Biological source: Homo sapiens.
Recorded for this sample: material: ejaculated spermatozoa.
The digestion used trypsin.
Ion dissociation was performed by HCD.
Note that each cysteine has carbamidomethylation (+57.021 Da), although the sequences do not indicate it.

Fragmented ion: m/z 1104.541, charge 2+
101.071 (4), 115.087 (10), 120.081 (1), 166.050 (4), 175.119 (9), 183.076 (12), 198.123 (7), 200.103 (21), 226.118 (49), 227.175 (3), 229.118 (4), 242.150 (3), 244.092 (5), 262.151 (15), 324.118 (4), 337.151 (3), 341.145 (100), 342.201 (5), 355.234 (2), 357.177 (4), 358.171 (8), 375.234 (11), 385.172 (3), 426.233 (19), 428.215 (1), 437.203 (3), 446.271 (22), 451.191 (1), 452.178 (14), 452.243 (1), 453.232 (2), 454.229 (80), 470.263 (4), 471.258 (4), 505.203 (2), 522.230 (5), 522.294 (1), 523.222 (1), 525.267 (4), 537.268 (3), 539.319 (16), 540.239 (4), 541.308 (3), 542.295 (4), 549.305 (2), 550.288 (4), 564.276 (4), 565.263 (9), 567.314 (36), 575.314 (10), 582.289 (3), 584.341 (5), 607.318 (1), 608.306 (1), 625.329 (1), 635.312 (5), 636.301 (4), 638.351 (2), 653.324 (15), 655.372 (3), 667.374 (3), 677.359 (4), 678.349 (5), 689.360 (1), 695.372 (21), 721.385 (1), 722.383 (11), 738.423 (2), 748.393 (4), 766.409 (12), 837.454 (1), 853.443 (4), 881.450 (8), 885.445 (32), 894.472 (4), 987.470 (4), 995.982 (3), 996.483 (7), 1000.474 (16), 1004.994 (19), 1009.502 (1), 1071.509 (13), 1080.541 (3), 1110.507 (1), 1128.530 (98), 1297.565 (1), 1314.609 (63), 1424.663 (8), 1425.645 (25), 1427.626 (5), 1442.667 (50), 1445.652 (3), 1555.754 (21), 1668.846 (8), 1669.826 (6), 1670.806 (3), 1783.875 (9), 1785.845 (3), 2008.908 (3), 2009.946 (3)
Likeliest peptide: AQPQDLIQWGADYFEALSR (confidence 99%)
Modified residues: none; Monoisotopic mass: 2207.0647 Da; Matched intensity: 80%; Bond coverage: 16 of 18; Taxon: Homo sapiens; Order taken from the database: A1-Q2, P3-Q4
Fragment ions: 101.071: immonium Q, 120.081: immonium F, 175.119: y1, 183.076: b2-NH3, 198.123: internal-QP-CO, 200.103: b2, 226.118: internal-QP, 227.175: internal-LI, 229.118: internal-DL, 242.150: internal-IQ, 244.092: internal-QD, 262.151: y2, 341.145: internal-PQD, 342.201: internal-DLI, 355.234: internal-LIQ, 357.177: internal-QDL, 375.234: y3, 446.271: y4, 454.229: internal-PQDL, 470.263: internal-QDLI, 522.230: b5-H2O, 540.239: b5, 567.314: internal-PQDLI, 575.314: y5, 625.329: a6, 635.312: b6-H2O, 636.301: b6-NH3, 653.324: b6, 695.372: internal-PQDLIQ, 722.383: y6, 748.393: b7-H2O, 766.409: b7, 885.445: y7, 894.472: b8, 995.982: y17-H2O++, 996.483: y17-NH3++, 1000.474: y8, 1004.994: y17++, 1071.509: y9, 1080.541: b9, 1128.530: y10, 1314.609: y11, 1424.663: y12-H2O, 1425.645: y12-NH3, 1442.667: y12, 1555.754: y13, 1668.846: y14, 1783.875: y15